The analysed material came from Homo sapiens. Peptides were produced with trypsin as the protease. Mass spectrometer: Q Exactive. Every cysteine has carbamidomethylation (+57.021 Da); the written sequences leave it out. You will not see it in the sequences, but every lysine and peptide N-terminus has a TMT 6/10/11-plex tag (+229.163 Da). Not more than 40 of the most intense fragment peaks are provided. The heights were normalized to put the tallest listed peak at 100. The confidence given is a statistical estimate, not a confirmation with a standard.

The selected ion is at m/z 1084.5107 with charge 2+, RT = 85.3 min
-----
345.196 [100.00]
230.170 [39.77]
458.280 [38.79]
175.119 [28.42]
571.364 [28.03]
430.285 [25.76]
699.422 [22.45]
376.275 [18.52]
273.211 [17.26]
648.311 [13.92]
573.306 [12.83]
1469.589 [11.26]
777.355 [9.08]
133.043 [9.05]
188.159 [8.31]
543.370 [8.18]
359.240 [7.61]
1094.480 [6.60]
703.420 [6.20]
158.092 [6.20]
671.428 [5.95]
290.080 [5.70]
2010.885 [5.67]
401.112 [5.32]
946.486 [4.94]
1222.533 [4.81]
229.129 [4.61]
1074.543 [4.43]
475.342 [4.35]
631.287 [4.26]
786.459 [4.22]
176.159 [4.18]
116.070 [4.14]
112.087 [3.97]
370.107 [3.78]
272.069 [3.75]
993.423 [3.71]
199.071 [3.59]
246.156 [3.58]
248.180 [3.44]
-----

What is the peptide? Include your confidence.
DILQSCQTSEECELAR
ID confidence: 99%
Other contenders: -

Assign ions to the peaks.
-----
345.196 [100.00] [b1]
230.170 [39.77] [tag ion]
458.280 [38.79] [b2]
175.119 [28.42] [y1]
571.364 [28.03] [b3]
430.285 [25.76] [a2]
699.422 [22.45] [b4]
376.275 [18.52] [unknown]
273.211 [17.26] [unknown]
648.311 [13.92] [y5]
573.306 [12.83] [unknown]
1469.589 [11.26] [y12]
777.355 [9.08] [y6]
133.043 [9.05] [Imm-C(cam)]
188.159 [8.31] [unknown]
543.370 [8.18] [a3]
359.240 [7.61] [y3]
1094.480 [6.60] [y9]
703.420 [6.20] [unknown]
158.092 [6.20] [y1-17]
671.428 [5.95] [a4]
290.080 [5.70] [EC internal]
2010.885 [5.67] [unknown]
401.112 [5.32] [unknown]
946.486 [4.94] [b6]
1222.533 [4.81] [y10]
229.129 [4.61] [y2-17]
1074.543 [4.43] [b7]
475.342 [4.35] [unknown]
631.287 [4.26] [y5-17]
786.459 [4.22] [b5]
176.159 [4.18] [unknown]
116.070 [4.14] [unknown]
112.087 [3.97] [Imm-R-17]
370.107 [3.78] [unknown]
272.069 [3.75] [EC-18 internal]
993.423 [3.71] [y8]
199.071 [3.59] [unknown]
246.156 [3.58] [y2]
248.180 [3.44] [unknown]
-----